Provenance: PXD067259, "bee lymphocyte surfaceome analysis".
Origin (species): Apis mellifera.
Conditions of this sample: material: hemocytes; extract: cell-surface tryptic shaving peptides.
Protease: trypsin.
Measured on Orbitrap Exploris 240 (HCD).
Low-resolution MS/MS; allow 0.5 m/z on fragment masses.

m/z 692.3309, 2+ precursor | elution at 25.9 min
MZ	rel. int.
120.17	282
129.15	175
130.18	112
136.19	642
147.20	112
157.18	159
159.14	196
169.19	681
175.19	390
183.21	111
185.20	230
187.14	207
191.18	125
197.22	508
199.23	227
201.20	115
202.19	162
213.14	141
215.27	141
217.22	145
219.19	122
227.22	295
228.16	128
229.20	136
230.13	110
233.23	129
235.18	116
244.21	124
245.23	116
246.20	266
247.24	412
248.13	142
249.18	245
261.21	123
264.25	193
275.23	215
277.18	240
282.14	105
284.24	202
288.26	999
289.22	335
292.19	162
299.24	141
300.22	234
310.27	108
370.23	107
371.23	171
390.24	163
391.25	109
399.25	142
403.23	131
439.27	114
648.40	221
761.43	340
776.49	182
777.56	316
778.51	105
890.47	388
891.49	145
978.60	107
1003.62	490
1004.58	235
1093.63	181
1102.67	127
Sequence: QYDNSPYLDIR - almost certain, 99%
Mods: none; Monoisotopic mass: 1382.6466 Da; Mass error: +0.4 ppm; Matched intensity: 23%; Taxon: Apis mellifera
Interpreted peaks: 175.19 (y1) | 288.26 (y2) | 403.23 (y3) | 776.49 (y6) | 292.19 (b2) | 157.18 (y1-H2O) | 275.23 (b2-NH3) | 390.24 (b3-NH3) | 264.25 (a2) | 136.19 (Y immonium)